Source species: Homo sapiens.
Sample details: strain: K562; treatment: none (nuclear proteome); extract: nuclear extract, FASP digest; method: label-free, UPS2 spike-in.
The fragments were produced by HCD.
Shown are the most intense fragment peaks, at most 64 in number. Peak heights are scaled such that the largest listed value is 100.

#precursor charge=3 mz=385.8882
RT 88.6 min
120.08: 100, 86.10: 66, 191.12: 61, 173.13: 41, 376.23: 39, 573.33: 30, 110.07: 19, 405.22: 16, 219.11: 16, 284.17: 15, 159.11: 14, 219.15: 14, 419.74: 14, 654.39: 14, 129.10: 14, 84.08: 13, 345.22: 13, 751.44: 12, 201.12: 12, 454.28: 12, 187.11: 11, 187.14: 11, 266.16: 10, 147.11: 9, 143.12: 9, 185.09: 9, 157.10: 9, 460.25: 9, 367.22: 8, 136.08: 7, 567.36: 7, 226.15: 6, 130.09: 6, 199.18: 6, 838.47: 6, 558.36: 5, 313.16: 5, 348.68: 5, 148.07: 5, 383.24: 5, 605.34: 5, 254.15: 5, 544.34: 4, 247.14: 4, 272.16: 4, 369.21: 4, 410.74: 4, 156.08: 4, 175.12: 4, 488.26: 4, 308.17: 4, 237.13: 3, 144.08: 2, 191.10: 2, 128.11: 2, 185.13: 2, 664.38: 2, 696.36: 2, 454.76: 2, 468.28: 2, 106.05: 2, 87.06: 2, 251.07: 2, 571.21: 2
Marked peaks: {"120.08": "immonium F", "86.10": "immonium L/I", "191.12": "a(2)", "173.13": "int. SL-CO", "376.23": "y(7)^2", "110.07": "immonium H", "219.11": "b(2)", "284.17": "y(2)", "159.11": "int. VS-CO", "219.15": "int. FV-CO", "419.74": "y(8)^2", "654.39": "y(6)", "129.10": "y(1)-H2O", "84.08": "immonium K-NH3", "751.44": "y(7)", "201.12": "int. SL", "454.28": "y(4)", "187.11": "int. VS", "266.16": "y(2)-H2O", "147.11": "y(1)", "185.09": "int. SP", "157.10": "int. SP-CO", "367.22": "y(7)-H2O^2", "567.36": "y(5)", "130.09": "y(1)-NH3", "838.47": "y(8)", "383.24": "y(3)", "605.34": "int. PSLAVH", "254.15": "int. SLA-H2O", "247.14": "int. FV", "272.16": "int. SLA", "369.21": "int. PSLA", "410.74": "y(8)-H2O^2", "308.17": "int. AVH", "237.13": "int. VH", "185.13": "int. LA", "468.28": "int. PSLAV"}
Putative IDs:
- AFVSPSLAVHK	99%
Modifications: none; Chemical formula: C54H86N14O14; Mass error: -1.7 ppm; Backbone bonds with an ion: 9 of 10; Source protein: Transcriptional repressor p66-alpha (GATAD2A, Q86YP4); Location: 595-605; Residues the ladder does not order: A1-F2